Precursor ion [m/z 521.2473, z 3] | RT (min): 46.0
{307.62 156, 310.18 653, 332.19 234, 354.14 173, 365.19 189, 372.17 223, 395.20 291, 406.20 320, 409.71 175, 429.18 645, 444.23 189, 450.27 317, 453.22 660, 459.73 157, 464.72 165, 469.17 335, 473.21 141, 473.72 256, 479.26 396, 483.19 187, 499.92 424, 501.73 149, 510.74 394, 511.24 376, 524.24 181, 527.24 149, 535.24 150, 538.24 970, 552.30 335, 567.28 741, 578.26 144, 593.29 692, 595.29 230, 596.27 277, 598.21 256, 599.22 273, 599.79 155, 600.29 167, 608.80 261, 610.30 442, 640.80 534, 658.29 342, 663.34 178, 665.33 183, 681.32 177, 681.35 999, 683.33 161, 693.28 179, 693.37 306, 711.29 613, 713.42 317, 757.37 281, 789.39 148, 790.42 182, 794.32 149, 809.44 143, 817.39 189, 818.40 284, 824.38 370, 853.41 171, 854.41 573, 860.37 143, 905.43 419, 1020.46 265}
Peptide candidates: {"[Glu->pyro-Glu]-EGLM[Oxidation]LDSHEELYK": "moderate"}
Annotated peaks: y2 310.18; int. SHE 354.14; int. EEL 372.17; y6^2+ 409.71; b4 429.18; y7^2+ 453.22; int. DSHE 469.17; precursor-CH4SO^3+ 499.92; y8-H2O^2+ 501.73; y8^2+ 510.74; int. EELY 535.24; y4 552.30; y9^2+ 567.28; b6-CH4SO 593.29; y10-CH4SO^2+ 608.80; y10^2+ 640.80; y5-H2O 663.34; y5 681.35; b8-CH4SO 817.39; y6 818.40; y7 905.43; y8 1020.46

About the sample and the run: The material is from Homo sapiens. Recorded for this sample: material: cerebral cortex; clinical group: chronic traumatic encephalopathy; extract: sarkosyl-insoluble fraction. Protease used: trypsin. The instrument was timsTOF Pro.